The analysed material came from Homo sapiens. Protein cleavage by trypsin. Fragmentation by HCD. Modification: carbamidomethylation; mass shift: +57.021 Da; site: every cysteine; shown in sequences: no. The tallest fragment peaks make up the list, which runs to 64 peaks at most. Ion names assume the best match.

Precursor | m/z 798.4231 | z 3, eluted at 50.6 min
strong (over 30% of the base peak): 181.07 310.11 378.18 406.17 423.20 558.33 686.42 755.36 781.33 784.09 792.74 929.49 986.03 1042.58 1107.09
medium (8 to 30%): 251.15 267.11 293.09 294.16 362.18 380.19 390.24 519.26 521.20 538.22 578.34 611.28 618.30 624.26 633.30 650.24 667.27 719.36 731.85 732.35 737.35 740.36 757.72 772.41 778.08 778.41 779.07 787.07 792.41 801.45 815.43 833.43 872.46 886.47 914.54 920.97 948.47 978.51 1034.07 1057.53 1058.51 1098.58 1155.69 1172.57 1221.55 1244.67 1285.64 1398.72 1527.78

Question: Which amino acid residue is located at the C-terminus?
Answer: K (lysine).

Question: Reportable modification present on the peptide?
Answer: Affirmative: carbamylation on the N-terminus.

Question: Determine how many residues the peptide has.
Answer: 21 residues in total.

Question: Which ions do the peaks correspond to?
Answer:
390.24 y4
558.33 y6
686.42 y7
801.45 y8
914.54 y9
578.34 y11(2+)
872.46 y16(2+)
929.49 y17(2+)
986.03 y18(2+)
1107.09 y20(2+)
181.07 b1
310.11 b2
423.20 b3
737.35 b6
740.36 b12(2+)
920.97 y17-NH3(2+)
1098.58 y20-NH3(2+)
633.30 b5-NH3
1221.55 b10-NH3
611.28 b10-NH3(2+)
731.85 b12-NH3(2+)
792.41 precursor-H2O(3+)
792.74 precursor-NH3(3+)
732.35 b12-NH3(2+)+i

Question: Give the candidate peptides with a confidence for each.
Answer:
1. [Carbamyl]-HELLNSTREDLQLDKPASGVK, 99%

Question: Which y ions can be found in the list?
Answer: y4, y6, y7, y8, y9, y11, y16, y17, y18 and y20.

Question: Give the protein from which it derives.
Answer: General transcription factor II-I (GTF2I, P78347), residues 436 to 456.